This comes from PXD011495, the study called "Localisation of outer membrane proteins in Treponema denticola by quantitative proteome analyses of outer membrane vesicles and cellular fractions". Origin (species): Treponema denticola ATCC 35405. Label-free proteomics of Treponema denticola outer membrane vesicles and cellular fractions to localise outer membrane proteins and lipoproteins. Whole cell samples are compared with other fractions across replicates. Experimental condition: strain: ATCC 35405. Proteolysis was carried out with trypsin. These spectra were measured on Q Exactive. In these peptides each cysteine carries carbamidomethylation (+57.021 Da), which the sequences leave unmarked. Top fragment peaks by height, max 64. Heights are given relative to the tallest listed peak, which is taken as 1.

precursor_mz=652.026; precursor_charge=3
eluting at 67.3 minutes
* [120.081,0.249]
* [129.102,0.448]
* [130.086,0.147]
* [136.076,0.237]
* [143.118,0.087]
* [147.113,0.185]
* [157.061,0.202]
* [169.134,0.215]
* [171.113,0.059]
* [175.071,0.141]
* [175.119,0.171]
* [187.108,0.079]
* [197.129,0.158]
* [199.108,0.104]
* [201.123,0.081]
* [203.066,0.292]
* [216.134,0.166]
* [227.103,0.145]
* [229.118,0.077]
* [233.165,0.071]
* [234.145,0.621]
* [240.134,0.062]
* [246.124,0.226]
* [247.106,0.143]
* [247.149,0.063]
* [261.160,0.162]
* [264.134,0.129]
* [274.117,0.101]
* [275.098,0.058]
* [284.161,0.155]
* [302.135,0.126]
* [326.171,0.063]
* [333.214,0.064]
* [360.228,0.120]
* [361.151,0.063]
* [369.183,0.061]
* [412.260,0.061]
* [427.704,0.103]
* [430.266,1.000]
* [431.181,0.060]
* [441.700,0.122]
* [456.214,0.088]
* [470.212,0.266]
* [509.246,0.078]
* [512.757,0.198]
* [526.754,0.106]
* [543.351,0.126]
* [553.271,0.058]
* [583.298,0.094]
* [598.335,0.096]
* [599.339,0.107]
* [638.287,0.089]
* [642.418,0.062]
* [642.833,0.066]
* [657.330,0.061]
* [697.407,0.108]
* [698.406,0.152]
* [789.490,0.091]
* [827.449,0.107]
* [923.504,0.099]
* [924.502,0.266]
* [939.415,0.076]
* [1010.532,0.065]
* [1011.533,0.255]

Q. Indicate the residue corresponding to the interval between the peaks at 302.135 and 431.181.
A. They sit 129.046 apart, and that matches glutamate (E) (residue mass 129.043).

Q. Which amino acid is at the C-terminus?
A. Lysine, written K.

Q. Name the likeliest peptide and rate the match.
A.
1) SDVEKEGHGILFVIPVSK: 99%

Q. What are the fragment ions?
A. 120.081 = immonium F; 129.102 = y1-H2O; 130.086 = y1-NH3; 143.118 = int. GI-CO; 147.113 = y1; 169.134 = int. PV-CO; 171.113 = int. GI; 175.071 = a2; 187.108 = int. VS; 197.129 = int. PV; 201.123 = int. VE-CO; 203.066 = b2; 216.134 = y2-H2O; 229.118 = int. VE; 233.165 = int. LF-CO; 234.145 = y2; 261.160 = int. LF; 284.161 = int. PVS; 302.135 = b3; 333.214 = y3; 360.228 = int. LFV; 412.260 = y4-H2O; 430.266 = y4; 431.181 = b4; 441.700 = b8++; 470.212 = b9++; 526.754 = b10++; 543.351 = y5; 583.298 = b11++; 642.418 = y6; 698.406 = y13++; 789.490 = y7; 939.415 = b9
Likely interfering peptide: QYSPEVFYLR/2 at m/z 651.33, with 175.119 = y1; 598.335 = y4; 697.407 = y5; 923.504 = y7; 1010.532 = y8